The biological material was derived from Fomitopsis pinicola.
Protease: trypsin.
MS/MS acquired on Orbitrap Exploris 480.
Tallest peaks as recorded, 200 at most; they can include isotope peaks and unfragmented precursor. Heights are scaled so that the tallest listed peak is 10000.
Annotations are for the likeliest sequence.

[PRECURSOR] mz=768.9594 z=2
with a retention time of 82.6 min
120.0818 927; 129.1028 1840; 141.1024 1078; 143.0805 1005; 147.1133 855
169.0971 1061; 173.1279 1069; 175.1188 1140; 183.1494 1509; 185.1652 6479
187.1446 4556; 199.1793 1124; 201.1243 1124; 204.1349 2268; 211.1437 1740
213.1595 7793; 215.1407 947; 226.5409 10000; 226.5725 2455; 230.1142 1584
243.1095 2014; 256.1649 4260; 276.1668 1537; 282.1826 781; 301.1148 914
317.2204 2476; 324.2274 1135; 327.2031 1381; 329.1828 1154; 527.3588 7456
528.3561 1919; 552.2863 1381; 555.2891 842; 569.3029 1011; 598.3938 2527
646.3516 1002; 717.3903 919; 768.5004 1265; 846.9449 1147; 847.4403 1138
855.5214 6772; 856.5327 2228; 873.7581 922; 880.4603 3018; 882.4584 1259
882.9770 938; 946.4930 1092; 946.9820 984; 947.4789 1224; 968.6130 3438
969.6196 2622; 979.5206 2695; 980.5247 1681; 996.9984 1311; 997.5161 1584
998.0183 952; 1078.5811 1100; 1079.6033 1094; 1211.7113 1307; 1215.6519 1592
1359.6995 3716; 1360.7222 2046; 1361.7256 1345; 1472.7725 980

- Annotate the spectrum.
  y1 +K = 147.1133, y2 +G = 204.1349, y3 +L = 317.2204, y5 +PL = 527.3588, y6 +A = 598.3938, y9 +SGL = 855.5214, y10 +I = 968.6130, b2 +AA = 143.0805, b3 +L = 256.1649, b4 +A = 327.2031, b6 +NQ = 569.3029, y1-H2O = 129.1028, b6-NH3 = 552.2863, int. LAP = 282.1826, int. PLL = 324.2274, int. QIS = 329.1828, y10 iso1 = 969.6196

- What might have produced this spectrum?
  AALANQISGLAPLLGK
Reliability: near certain, 99%

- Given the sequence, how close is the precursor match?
  The error is +0.5 ppm, given a calculated m/z of 768.9590.

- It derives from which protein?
  ARM repeat-containing protein (DAEQUDRAFT_719809, A0A165UAK1, Daedalea quercina), residues 340 to 355; it is shared, with other genes numbering 1.

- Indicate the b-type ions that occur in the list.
  b2, b3, b4 and b6.

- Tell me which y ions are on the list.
  y1, y2, y3, y5, y6, y9 and y10.